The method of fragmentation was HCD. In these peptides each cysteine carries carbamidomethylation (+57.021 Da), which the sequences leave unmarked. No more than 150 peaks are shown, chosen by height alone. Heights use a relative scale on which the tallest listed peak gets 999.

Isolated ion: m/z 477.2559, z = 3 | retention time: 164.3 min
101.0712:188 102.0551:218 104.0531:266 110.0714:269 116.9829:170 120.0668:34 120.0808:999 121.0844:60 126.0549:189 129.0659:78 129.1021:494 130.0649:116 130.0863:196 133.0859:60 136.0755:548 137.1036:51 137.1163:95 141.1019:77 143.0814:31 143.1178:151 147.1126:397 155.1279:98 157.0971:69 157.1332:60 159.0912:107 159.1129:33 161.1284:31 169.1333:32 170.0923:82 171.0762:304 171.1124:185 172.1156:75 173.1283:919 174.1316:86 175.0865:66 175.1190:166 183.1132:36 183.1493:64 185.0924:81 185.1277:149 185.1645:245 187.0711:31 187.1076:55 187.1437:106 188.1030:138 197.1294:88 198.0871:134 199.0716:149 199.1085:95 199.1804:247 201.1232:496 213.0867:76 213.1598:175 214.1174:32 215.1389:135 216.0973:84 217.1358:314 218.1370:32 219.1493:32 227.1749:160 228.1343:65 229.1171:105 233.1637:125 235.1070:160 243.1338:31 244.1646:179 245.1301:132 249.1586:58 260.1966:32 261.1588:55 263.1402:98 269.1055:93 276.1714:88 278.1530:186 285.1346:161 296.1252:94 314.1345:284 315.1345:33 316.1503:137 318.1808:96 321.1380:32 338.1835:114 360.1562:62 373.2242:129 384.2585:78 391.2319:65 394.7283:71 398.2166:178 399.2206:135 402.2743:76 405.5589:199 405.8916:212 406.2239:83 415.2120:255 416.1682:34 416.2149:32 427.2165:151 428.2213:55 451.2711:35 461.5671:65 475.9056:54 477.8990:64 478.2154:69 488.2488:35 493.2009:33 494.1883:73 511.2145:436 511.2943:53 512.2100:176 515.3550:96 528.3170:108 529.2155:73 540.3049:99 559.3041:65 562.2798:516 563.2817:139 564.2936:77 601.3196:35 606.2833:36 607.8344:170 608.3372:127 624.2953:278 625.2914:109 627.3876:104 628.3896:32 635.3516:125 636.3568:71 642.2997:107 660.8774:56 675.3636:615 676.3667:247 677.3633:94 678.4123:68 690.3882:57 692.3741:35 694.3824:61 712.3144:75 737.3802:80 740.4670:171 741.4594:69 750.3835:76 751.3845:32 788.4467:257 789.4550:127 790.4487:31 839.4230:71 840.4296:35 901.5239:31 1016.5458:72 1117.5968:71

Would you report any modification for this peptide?
No, there is none to report.

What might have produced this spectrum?
QSPTDILLFHMK, high

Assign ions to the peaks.
147.1126 y1; 278.1530 y2; 415.2120 y3; 562.2798 y4; 675.3636 y5; 338.1835 y5++; 788.4467 y6; 394.7283 y6++; 901.5239 y7; 451.2711 y7++; 1016.5458 y8; 1117.5968 y9; 559.3041 y9++; 607.8344 y10++; 405.5589 y10+++; 216.0973 b2; 529.2155 b5; 642.2997 b6; 129.1021 y1-H2O; 130.0863 y1-NH3; 198.0871 b2-H2O; 199.0716 b2-NH3; 296.1252 b3-NH3; 511.2145 b5-H2O; 624.2953 b6-H2O; 737.3802 b7-H2O; 101.0712 a1; 188.1030 a2; 314.1345 PTD internal; 398.2166 LFH internal; 427.2165 PTDI internal; 540.3049 PTDIL internal; 104.0531 Imm-M; 110.0714 Imm-H; 120.0808 Imm-F; 121.0844 Imm-F iso1; 315.1345 PTD internal iso1; 405.8916 y10+++ iso1; 406.2239 y10+++ iso2; 416.2149 y3 iso1; 428.2213 PTDI internal iso1; 563.2817 y4 iso1; 608.3372 y10++ iso1; 676.3667 y5 iso1; 789.4550 y6 iso1